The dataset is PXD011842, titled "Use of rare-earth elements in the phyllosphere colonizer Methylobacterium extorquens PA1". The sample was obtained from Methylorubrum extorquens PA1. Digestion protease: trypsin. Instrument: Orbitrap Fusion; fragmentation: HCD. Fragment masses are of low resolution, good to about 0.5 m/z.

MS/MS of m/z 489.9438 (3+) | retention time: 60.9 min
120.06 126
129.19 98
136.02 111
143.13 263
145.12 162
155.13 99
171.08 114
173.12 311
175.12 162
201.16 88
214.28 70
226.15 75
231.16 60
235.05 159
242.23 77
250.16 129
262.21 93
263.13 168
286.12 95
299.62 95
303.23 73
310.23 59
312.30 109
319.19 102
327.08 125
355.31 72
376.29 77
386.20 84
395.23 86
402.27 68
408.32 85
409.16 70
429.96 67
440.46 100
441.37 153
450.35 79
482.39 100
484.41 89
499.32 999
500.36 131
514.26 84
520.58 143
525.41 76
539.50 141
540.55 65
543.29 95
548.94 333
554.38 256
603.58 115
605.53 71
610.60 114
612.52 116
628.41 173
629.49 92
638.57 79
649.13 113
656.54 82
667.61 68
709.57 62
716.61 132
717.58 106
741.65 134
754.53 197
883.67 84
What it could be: {"AVEAATLALEPVQR": "99%"}
Mods: none; Error: +0.2 ppm; Share of listed intensity explained: 34%; Bond coverage: 8 of 13; Order taken from the database: A1-V2, E3-A4, A5-T6, L7-L9
Interpreted peaks: 175.12 [y1 +R], 303.23 [y2 +Q], 402.27 [y3 +V], 499.32 [y4 +P], 250.16 [y4++], 628.41 [y5 +E], 548.94 [y10++], 171.08 [b2 +AV], 543.29 [b6], 286.12 [y2-NH3], 355.31 [b8-H2O++], 143.13 [a2], 500.36 [y4 M+1], 629.49 [y5 M+1]